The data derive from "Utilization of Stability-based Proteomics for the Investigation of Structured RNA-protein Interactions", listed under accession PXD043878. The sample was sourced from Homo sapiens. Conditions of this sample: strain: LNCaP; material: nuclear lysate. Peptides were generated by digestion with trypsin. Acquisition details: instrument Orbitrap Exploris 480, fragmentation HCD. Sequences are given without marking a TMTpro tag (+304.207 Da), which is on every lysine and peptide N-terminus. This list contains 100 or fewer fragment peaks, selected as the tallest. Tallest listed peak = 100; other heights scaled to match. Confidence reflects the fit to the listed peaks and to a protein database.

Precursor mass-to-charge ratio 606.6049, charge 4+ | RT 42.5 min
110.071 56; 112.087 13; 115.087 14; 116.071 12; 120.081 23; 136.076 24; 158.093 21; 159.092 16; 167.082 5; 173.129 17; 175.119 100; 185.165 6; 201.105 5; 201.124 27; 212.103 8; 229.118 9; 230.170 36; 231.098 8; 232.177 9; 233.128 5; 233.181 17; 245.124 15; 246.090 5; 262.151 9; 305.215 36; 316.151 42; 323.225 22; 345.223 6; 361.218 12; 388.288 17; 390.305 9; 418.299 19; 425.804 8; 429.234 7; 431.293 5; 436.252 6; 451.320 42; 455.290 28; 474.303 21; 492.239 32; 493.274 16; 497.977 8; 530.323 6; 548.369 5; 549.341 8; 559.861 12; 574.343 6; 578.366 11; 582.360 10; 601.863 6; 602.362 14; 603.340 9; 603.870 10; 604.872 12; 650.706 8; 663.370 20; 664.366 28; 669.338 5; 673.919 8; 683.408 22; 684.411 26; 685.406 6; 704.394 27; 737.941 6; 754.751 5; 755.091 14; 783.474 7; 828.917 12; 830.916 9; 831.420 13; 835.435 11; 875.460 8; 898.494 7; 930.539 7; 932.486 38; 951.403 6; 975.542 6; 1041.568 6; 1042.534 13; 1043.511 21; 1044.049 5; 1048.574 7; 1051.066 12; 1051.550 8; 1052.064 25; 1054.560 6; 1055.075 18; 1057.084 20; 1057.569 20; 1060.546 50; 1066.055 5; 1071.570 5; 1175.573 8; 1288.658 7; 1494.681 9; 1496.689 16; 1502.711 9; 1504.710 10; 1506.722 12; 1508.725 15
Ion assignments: 175.119 (y1), 262.151 (y2), 361.218 (y3), 474.303 (y4), 704.394 (y6), 835.435 (y7), 932.486 (y8), 1060.546 (y9), 1175.573 (y10), 1288.658 (y11), 418.299 (b1), 425.804 (b2^2), 455.290 (b6^3), 497.977 (b7^3), 530.323 (b8^3), 650.706 (b11^3), 158.093 (y1-NH3), 245.124 (y2-NH3), 1042.534 (y9-H2O), 1043.511 (y9-NH3), 559.861 (b4-NH3^2), 673.919 (b6-NH3^2), 737.941 (b7-NH3^2), 390.305 (a1), 429.234 (int(EIVS)), 112.087 (imm(R-NH3)), 305.215 (intact tag)
Best hit: LKERLDQPMTEIVSR, probability 99%
PTMs: only the fixed ones
Elemental formula: C93[13C]14H185N25[15N]4O31S
Theoretical neutral mass: 2422.3863 Da
Error: +1.7 ppm
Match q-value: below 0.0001
Neutral mass: 2422.390 Da